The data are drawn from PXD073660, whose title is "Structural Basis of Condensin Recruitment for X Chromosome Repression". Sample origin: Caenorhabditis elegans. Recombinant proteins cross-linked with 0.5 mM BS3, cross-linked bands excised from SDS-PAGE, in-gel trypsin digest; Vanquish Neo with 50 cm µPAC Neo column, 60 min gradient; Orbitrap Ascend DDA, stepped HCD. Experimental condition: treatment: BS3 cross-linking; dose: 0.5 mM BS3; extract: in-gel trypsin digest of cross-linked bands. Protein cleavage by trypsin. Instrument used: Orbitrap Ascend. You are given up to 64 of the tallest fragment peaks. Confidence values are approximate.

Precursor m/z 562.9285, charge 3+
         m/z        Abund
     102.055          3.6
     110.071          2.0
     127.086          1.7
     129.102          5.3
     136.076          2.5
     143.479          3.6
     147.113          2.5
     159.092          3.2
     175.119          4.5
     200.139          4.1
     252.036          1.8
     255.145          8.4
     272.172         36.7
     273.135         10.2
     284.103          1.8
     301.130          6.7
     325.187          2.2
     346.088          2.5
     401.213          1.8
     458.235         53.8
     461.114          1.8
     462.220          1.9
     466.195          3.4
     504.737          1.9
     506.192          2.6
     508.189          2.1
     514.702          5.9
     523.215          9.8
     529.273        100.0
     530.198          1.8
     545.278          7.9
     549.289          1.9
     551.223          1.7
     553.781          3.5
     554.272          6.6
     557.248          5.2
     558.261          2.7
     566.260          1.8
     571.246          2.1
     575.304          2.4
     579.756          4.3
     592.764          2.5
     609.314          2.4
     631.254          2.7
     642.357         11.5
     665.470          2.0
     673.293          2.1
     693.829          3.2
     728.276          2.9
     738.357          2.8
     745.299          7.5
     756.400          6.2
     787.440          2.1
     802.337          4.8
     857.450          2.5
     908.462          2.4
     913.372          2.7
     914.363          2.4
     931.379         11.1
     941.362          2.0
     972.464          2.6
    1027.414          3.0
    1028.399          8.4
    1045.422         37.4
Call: NWKEDEENIAGEPR, 99%
PTMs: none | Elemental formula: C71H107N21O27 | Precursor error: -0.5 ppm | Species: Caenorhabditis elegans | Neutral mass: 1685.764 Da
Assigned peaks: 102.055 [E immonium], 159.092 [W immonium], 175.119 [y(1)], 255.145 [y(2)-NH3], 272.172 [y(2)], 273.135 [a(2)], 284.103 [b(2)-NH3], 301.130 [b(2)], 401.213 [y(3)], 458.235 [y(4)], 466.195 [b(7)++], 514.702 [b(8)-NH3++], 523.215 [b(8)++], 529.273 [y(5)], 557.248 [precursor-NH3+++], 558.261 [b(4)], 571.246 [b(9)-NH3++], 579.756 [b(9)++], 642.357 [y(6)], 673.293 [b(5)], 693.829 [y(12)++], 756.400 [y(7)], 802.337 [b(6)], 913.372 [b(7)-H2O], 931.379 [b(7)], 1027.414 [b(8)-H2O], 1028.399 [b(8)-NH3], 1045.422 [b(8)]